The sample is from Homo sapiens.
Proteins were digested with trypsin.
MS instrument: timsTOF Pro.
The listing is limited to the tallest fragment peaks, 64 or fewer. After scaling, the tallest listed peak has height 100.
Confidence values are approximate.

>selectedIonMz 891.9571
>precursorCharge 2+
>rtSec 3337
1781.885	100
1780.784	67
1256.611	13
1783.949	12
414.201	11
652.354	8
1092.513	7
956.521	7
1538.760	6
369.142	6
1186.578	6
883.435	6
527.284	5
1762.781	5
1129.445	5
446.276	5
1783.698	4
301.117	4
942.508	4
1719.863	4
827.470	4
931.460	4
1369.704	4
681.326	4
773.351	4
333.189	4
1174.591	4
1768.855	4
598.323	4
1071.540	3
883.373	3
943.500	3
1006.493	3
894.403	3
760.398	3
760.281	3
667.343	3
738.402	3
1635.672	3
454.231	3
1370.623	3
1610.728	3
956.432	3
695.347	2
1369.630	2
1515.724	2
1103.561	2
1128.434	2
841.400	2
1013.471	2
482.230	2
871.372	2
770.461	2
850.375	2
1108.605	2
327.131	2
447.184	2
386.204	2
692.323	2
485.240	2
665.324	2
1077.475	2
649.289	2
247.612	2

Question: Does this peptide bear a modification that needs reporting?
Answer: No, nothing to report.

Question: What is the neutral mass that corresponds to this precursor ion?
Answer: Applying (m/z − 1.00728) × 2 yields 1781.900 Da.

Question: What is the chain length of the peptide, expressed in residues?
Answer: 17 residues in total.

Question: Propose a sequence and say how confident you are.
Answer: INDALANEDGPQVLTGR
Confidence: very strong, 99%

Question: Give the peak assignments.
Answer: 333.189 = y3 | 446.276 = y4 | 770.461 = y7 | 827.470 = y8 | 942.508 = y9 | 1071.540 = y10 | 1256.611 = y12 | 1369.704 = y13 | 414.201 = b4 | 527.284 = b5 | 598.323 = b6 | 841.400 = b8 | 956.432 = b9 | 1013.471 = b10 | 1538.760 = y15-NH3 | 695.347 = b7-NH3 | 1092.513 = b11-H2O | 386.204 = a4 | 883.435 = precursor-NH3^2 | 301.117 = internal NDA

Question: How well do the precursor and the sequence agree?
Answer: The theoretical m/z is 891.9527, which gives an error of +5.0 ppm.

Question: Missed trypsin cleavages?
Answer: Missed sites: 0.

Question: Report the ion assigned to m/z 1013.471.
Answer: The ion b10 accounts for m/z 1013.471: the first 10 residues (INDALANEDG), charge 1+.

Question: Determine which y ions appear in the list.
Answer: y3, y4, y7, y8, y9, y10, y12 and y13.